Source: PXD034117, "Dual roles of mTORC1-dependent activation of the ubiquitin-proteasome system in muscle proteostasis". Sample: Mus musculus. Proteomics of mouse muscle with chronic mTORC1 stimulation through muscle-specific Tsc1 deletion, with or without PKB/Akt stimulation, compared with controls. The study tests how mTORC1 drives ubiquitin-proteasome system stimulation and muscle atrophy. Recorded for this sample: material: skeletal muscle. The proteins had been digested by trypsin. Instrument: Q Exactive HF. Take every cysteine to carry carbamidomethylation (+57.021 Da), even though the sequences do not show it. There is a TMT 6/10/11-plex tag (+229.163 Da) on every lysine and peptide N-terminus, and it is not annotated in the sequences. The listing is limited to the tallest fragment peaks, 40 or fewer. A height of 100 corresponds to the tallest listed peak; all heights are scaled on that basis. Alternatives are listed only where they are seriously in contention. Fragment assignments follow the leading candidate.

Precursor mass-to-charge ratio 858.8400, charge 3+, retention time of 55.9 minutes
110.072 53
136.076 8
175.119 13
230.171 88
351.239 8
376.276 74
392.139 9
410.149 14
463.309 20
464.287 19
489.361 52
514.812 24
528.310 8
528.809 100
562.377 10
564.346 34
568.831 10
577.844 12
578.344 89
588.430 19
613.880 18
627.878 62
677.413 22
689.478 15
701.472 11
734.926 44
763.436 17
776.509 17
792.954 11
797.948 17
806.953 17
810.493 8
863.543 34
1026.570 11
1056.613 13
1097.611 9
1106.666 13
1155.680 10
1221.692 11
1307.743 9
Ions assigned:
- y1, 376.276
- y2, 489.361
- y3, 588.430
- y4, 689.478
- y5, 776.509
- y6, 863.543
- y9, 1106.666
- y10, 1221.692
- b3, 701.472
- b3^2, 351.239
- b5^2, 464.287
- b6, 1056.613
- b6^2, 528.809
- b7, 1155.680
- b7^2, 578.344
- b8^2, 627.878
- b9^2, 677.413
- b10^2, 734.926
- b11^2, 763.436
- b12^2, 806.953
- b12-H2O^2, 797.948
- cleaved tag, 230.171
Ranked matches:
1. GGKPEEVVVDGSVSSTVLK (0.99)
Formula: C105[13C]12H199N24[15N]3O36
Calculated monoisotopic mass: 2573.4885 Da
Error: +3.8 ppm
Matched intensity: 73%
Bond coverage: 15 of 18
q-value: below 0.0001
Residues whose order the peaks leave open: G1-K3, P4-E5